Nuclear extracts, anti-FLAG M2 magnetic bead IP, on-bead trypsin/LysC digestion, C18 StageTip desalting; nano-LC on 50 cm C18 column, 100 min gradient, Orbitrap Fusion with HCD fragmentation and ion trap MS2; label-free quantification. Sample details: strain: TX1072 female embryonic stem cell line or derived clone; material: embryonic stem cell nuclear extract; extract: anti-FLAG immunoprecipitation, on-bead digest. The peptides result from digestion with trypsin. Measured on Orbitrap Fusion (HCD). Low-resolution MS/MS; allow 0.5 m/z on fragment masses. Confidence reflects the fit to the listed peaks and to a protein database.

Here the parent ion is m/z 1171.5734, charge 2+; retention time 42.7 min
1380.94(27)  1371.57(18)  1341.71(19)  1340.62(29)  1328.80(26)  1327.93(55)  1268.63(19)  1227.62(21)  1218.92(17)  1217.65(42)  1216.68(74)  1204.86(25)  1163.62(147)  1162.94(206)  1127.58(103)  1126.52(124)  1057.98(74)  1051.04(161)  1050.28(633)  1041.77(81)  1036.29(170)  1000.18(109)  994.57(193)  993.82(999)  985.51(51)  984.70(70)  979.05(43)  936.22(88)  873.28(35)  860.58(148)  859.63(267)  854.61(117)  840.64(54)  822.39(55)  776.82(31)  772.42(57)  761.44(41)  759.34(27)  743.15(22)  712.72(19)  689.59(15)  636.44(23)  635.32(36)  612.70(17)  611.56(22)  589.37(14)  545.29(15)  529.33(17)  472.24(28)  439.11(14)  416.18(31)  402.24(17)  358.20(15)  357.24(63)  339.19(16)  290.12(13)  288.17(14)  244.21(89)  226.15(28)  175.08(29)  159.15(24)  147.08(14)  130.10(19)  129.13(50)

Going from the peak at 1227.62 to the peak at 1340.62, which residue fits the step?
Gap of 113.00 observed, consistent with residue mass 113.08 for leucine or isoleucine (L/I).

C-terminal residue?
Lysine, written K.

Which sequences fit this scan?
VEDFNRHLDTLTEHYDIPK
Estimated confidence: firm

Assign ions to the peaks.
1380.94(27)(?)  1371.57(18)(?)  1341.71(19)(b11+i)  1340.62(29)(b11)  1328.80(26)(?)  1327.93(55)(?)  1268.63(19)(?)  1227.62(21)(b10)  1218.92(17)(?)  1217.65(42)(y10+i)  1216.68(74)(y10)  1204.86(25)(?)  1163.62(147)(?)  1162.94(206)(?)  1127.58(103)(b9+i)  1126.52(124)(b9)  1057.98(74)(?)  1051.04(161)(?)  1050.28(633)(b17^2)  1041.77(81)(?)  1036.29(170)(?)  1000.18(109)(y16^2)  994.57(193)(?)  993.82(999)(b16^2)  985.51(51)(?)  984.70(70)(?)  979.05(43)(?)  936.22(88)(b15^2)  873.28(35)(?)  860.58(148)(?)  859.63(267)(?)  854.61(117)(b14^2)  840.64(54)(?)  822.39(55)(?)  776.82(31)(?)  772.42(57)(y6)  761.44(41)(b6)  759.34(27)(?)  743.15(22)(?)  712.72(19)(?)  689.59(15)(?)  636.44(23)(?)  635.32(36)(y5)  612.70(17)(?)  611.56(22)(?)  589.37(14)(?)  545.29(15)(?)  529.33(17)(?)  472.24(28)(y4)  439.11(14)(?)  416.18(31)(?)  402.24(17)(?)  358.20(15)(y3+i)  357.24(63)(y3)  339.19(16)(?)  290.12(13)(?)  288.17(14)(?)  244.21(89)(y2)  226.15(28)(y2-18)  175.08(29)(?)  159.15(24)(?)  147.08(14)(?)  130.10(19)(?)  129.13(50)(y1-18)

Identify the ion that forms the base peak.
The peak at m/z 993.82 is assigned to b16^2, which represents the first 16 residues (VEDFNRHLDTLTEHYD), charge 2+.

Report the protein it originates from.
Protein FAM32A (Fam32a, Q9CR80), residues 89 to 107.